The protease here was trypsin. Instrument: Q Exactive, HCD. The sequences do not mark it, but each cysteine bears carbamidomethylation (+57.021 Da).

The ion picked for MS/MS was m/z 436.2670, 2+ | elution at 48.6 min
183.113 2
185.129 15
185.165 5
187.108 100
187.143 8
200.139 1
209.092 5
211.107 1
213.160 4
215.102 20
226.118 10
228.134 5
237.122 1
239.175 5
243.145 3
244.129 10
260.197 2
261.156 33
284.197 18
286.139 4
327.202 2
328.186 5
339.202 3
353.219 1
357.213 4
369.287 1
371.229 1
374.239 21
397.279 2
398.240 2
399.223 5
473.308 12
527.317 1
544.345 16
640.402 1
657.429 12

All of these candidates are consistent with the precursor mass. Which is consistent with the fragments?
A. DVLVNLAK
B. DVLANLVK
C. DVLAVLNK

Choose C, DVLAVLNK. Matching the b and y ions to the spectrum gives 4 for A, 6 for B and 8 for C.

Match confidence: 99%
Peak identities: [(261.156, "y2+"), (374.239, "y3+"), (473.308, "y4+"), (544.345, "y5+"), (657.429, "y6+"), (215.102, "b2+"), (328.186, "b3+"), (399.223, "b4+"), (243.145, "y2-H2O+"), (244.129, "y2-NH3+"), (357.213, "y3-NH3+"), (527.317, "y5-NH3+"), (640.402, "y6-NH3+"), (187.108, "a2+"), (371.229, "a4+"), (185.129, "LA internal"), (185.165, "VL-CO internal"), (200.139, "LN-CO internal"), (213.160, "VL internal"), (228.134, "LN internal"), (284.197, "VLA internal"), (327.202, "VLN internal"), (397.279, "LAVL internal"), (398.240, "AVLN internal")]